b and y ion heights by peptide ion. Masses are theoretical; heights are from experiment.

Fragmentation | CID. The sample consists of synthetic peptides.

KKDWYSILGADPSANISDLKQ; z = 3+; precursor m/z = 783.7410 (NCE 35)
<pre>
275.1714	4.0 y2,
388.2554	9.0 y3,
461.2451	2.0 b7++,
503.2824	6.0 y4,
517.7871	5.0 b8++,
536.7853	50.0 y10++,
546.2979	2.0 b9++,
558.3035	2.0 b4,
581.8164	7.0 b10++,
590.3144	14.0 y5,
594.2988	6.0 y11++,
639.3299	100.0 b11++,
658.3281	3.0 y13++,
687.8563	5.0 b12++,
703.3985	6.0 y6,
714.8701	8.0 y14++,
721.3668	6.0 b5,
731.3723	5.0 b13++,
766.8908	11.0 b14++,
771.4121	6.0 y15++,
808.3988	2.0 b6,
817.4414	11.0 y7,
823.9123	7.0 b15++,
880.4543	20.0 b16++,
888.4785	6.0 y8,
896.4598	1.0 y17++,
921.4828	9.0 b7,
923.9703	4.0 b17++,
975.5106	6.0 y9,
981.4838	42.0 b18++,
1034.5669	9.0 b8,
1038.0259	39.0 b19++,
1047.0129	18.0 y19++,
1072.5634	58.0 y10,
1091.5884	5.0 b9,
1102.0734	55.0 b20++,
1111.0604	5.0 y20++,
1162.6255	5.0 b10,
1187.5902	10.0 y11,
1258.6273	2.0 y12,
1277.6525	32.0 b11,
1315.6488	8.0 y13
</pre>

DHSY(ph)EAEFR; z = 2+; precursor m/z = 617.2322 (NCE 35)
<pre>
175.1190	1.0 y1,
253.0931	42.0 b2,
292.0811	3.0 b4++,
322.1874	62.0 y2,
340.1252	5.0 b3,
451.2299	6.0 y3,
491.1893	1.0 y7++,
522.2671	13.0 y4,
559.7188	57.0 y8++,
583.1548	5.0 b4,
651.3097	10.0 y5,
712.1974	8.0 b5,
783.2345	6.0 b6,
894.3394	41.0 y6,
912.2771	37.0 b7,
981.3713	100.0 y7,
1059.3456	5.0 b8
</pre>

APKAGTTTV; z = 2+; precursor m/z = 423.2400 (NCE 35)
<pre>
169.0972	7.0 b2,
219.1339	18.0 y2,
297.1921	11.0 b3,
320.1816	8.0 y3,
364.7005	21.0 b8++,
368.2292	4.0 b4,
387.7214	100.0 y8++,
478.2508	1.0 y5,
526.2984	10.0 b6,
549.2878	11.0 y6,
627.3461	26.0 b7,
677.3828	30.0 y7,
728.3937	31.0 b8,
774.4356	5.0 y8
</pre>

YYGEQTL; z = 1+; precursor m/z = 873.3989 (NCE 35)
<pre>
327.1339	12.2 b2,
361.2082	17.8 y3,
384.1554	6.7 b3,
490.2508	2.2 y4,
513.1980	26.7 b4,
547.2722	20.0 y5,
641.2566	100.0 b5,
710.3356	10.0 y6,
742.3043	94.4 b6
</pre>

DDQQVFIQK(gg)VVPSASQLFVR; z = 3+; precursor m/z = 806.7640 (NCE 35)
<pre>
359.1198	1.0 b3,
410.7374	1.0 y7++,
421.2558	4.0 y3,
487.1783	4.0 b4,
502.7798	38.0 y9++,
534.3398	5.0 y4,
552.3140	14.0 y10++,
586.2467	19.0 b5,
601.8482	3.0 y11++,
608.8015	7.0 b9++,
658.3357	33.0 b10++,
662.3984	4.0 y5,
707.8699	30.0 b11++,
722.9172	3.0 y12++,
733.3151	14.0 b6,
749.4304	13.0 y6,
756.3963	3.0 b12++,
786.9465	8.0 y13++,
820.4676	4.0 y7,
835.4308	3.0 b14++,
843.4885	3.0 y14++,
846.3992	8.0 b7,
878.9468	2.0 b15++,
907.4996	6.0 y8,
917.0227	11.0 y15++,
942.9761	3.0 b16++,
966.5569	5.0 y16++,
974.4578	4.0 b8,
999.5182	6.0 b17++,
1004.5524	100.0 y9,
1030.5862	4.0 y17++,
1073.0524	4.0 b18++,
1094.6155	2.0 y18++,
1103.6207	9.0 y10,
1122.5865	8.0 b19++,
1152.1289	2.0 y19++,
1315.6641	4.0 b10,
1414.7325	8.0 b11
</pre>